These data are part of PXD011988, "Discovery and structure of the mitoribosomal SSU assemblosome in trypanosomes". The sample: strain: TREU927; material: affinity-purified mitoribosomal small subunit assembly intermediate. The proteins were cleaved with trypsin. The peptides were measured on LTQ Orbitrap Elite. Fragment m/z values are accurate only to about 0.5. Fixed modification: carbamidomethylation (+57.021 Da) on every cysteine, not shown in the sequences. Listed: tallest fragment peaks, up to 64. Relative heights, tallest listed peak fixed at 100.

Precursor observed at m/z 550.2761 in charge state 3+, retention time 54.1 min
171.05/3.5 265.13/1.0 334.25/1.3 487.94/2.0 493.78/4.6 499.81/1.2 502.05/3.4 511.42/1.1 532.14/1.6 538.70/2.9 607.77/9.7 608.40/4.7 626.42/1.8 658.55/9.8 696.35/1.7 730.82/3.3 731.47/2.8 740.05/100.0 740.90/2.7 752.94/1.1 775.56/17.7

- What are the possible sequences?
  1) VAYTPDYLDWLHR - 0.99

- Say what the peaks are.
  171.05: b2, 502.05: y7^2, 607.77: y9^2, 658.55: y10^2, 730.82: y11-H2O^2, 740.05: y11^2, 775.56: y12^2

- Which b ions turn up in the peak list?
  b2.